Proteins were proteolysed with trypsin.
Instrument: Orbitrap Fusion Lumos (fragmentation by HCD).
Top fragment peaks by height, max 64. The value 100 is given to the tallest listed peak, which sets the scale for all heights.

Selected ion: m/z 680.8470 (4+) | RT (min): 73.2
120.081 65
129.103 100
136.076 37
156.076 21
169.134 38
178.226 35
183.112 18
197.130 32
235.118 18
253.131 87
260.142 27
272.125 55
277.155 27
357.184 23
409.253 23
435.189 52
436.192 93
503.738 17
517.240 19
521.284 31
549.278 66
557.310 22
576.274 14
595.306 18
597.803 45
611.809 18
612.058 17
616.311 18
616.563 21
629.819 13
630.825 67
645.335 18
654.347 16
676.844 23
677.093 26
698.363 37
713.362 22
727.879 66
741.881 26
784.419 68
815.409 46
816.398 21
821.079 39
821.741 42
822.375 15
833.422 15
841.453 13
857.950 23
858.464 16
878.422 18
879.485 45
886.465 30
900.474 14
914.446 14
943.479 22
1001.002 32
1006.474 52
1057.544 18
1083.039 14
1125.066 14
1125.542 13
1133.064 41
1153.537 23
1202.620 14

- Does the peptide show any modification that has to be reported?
  No, none to report.

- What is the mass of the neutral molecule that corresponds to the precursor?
  Take the m/z, subtract 1.00728, multiply what remains by 4, and you get 2719.359 Da.

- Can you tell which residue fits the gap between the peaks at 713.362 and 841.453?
  The spacing of 128.091 matches lysine (K), whose residue mass is 128.095.

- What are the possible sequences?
  KMPVTYDNGFLFIHTDKPVYTPH [confident]

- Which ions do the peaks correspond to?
  120.081 -> Imm-F, 136.076 -> Imm-Y, 156.076 -> y1, 169.134 -> PV-CO internal, 197.130 -> PV internal, 235.118 -> y2-H2O, 253.131 -> y2, 260.142 -> b2, 357.184 -> y6++, 503.738 -> b9++, 517.240 -> y4, 557.310 -> b5, 597.803 -> y10++, 616.311 -> y5, 645.335 -> y11-H2O++, 654.347 -> y11++, 713.362 -> y6, 727.879 -> y12++, 784.419 -> y13++, 821.079 -> y21+++, 841.453 -> y7, 857.950 -> y14++, 886.465 -> y15++, 943.479 -> y16++, 1001.002 -> y17++, 1006.474 -> b9, 1057.544 -> y9, 1125.542 -> a10, 1133.064 -> y19++, 1153.537 -> b10

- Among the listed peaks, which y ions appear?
  y1, y2, y4, y5, y6, y7, y9, y10, y11, y12, y13, y14, y15, y16, y17, y19 and y21.

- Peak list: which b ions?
  b2, b5, b9 and b10.

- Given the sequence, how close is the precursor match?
  +4.4 ppm, based on a calculated m/z of 680.8440.

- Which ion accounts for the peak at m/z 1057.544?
  m/z: 1057.544 | Ion: y9 | Description: the last 9 residues (TDKPVYTPH), charge 1+